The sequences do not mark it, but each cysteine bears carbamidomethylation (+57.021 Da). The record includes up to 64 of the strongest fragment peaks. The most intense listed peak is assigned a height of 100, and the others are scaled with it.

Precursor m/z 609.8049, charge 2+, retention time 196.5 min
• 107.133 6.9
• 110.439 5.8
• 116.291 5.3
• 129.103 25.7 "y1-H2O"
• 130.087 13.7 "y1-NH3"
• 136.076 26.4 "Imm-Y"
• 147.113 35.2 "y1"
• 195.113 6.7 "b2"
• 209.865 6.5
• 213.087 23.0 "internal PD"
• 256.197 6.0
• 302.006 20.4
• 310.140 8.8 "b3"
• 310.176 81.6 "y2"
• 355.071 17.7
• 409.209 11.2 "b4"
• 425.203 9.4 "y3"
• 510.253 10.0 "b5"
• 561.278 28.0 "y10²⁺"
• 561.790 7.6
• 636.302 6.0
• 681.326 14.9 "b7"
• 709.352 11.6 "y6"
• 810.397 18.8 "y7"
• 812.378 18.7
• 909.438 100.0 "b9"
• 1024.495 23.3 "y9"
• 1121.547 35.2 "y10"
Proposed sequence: PPDVTGNLDYK
Probability: 99%
Close rivals: -
Calculated mass: 1217.5928 Da | Matched intensity: 83% | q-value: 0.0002 | Protein match: Myosin regulatory light chain 2, ventricular/cardiac muscle isoform (MYL2, P10916) | Taxon: Homo sapiens | Termini: one end was not made by the enzyme | Order taken from the database: G6-N7

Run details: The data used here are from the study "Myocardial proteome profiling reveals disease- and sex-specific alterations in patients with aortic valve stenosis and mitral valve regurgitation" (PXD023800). The biological source of the sample is Homo sapiens. Recorded for this sample: run type: pooled QC; method: Q Exactive HF-X, label-free data-dependent acquisition, unfractionated. Proteolysis: trypsin. The data were collected using HCD fragmentation.